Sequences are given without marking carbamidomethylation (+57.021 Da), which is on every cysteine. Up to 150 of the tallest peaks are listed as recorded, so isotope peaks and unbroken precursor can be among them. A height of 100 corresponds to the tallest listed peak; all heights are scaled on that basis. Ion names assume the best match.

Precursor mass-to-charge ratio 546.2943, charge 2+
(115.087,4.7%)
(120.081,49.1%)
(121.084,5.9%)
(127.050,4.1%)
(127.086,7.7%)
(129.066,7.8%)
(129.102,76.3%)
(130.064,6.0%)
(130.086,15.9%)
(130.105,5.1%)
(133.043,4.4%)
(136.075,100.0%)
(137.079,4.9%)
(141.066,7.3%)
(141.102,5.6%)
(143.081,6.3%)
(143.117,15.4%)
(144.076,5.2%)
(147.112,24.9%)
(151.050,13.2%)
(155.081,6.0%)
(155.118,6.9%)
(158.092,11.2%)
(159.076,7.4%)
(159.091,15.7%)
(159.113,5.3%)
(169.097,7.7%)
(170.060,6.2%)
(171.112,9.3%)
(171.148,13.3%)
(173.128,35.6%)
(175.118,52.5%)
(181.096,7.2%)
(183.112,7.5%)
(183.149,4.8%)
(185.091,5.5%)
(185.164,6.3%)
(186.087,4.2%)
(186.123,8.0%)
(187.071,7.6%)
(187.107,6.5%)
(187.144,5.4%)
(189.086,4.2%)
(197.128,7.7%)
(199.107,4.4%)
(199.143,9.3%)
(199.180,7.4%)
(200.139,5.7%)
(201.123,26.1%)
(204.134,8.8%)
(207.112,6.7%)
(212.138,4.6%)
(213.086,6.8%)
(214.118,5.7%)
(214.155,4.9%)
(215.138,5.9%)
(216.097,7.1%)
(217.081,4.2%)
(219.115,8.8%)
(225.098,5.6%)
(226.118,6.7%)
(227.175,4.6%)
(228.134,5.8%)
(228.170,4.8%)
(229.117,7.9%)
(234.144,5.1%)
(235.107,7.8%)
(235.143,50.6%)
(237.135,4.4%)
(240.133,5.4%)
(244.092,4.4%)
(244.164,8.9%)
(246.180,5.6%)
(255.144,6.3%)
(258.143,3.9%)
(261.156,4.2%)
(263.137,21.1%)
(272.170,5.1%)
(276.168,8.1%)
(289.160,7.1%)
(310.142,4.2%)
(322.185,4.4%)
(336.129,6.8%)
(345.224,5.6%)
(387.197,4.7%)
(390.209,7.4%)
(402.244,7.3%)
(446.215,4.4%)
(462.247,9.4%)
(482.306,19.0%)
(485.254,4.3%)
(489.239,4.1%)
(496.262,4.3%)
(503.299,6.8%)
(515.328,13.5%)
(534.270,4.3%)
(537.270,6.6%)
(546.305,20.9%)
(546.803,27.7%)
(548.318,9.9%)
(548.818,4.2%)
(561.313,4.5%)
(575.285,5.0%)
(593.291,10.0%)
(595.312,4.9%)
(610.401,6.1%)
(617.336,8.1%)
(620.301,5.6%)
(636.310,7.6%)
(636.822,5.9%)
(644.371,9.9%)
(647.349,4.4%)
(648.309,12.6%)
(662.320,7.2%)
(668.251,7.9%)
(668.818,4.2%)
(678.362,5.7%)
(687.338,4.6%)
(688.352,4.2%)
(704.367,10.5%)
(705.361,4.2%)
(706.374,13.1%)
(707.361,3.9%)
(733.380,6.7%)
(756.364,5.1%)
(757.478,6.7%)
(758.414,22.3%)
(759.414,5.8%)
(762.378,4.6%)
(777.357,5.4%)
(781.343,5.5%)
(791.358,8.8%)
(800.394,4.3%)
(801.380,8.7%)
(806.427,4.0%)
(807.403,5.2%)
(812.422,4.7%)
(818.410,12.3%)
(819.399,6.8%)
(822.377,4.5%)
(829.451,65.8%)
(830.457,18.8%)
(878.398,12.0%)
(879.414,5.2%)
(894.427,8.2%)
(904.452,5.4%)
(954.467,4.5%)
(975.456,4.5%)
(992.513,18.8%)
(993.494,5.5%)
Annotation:
mz,ion
175.118,y1 +R
289.160,y2 +N
402.244,y3 +L
515.328,y4 +L
644.371,y5 +E
758.414,y6 +N
829.451,y7 +A
992.513,y8 +Y
263.137,b2 +VY
158.092,y1-NH3
812.422,y7-NH3
235.143,a2
136.075,imm. Y
137.079,imm. Y+i
759.414,y6+i
830.457,y7+i
Best match: VYANELLNR (99%)
Calculated monoisotopic mass: 1090.5771 Da | Precursor mass error: -2.8 ppm | Share of listed intensity explained: 27% | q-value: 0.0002 | Protein match: Mitochondrial import inner membrane translocase subunit TIM50 (PTTT1_LOCUS19945, A0A8J9S460) | Measured neutral mass: 1090.574 Da

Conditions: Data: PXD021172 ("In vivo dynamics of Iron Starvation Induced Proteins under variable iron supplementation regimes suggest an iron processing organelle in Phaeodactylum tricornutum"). The sample analysed here came from Phaeodactylum tricornutum. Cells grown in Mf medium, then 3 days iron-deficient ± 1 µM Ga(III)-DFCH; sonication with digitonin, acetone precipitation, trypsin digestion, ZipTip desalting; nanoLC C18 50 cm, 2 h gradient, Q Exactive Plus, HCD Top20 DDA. Recorded for this sample: material: cells. The peptides come from proteins digested with trypsin. Mass spectrometer: Q Exactive Plus.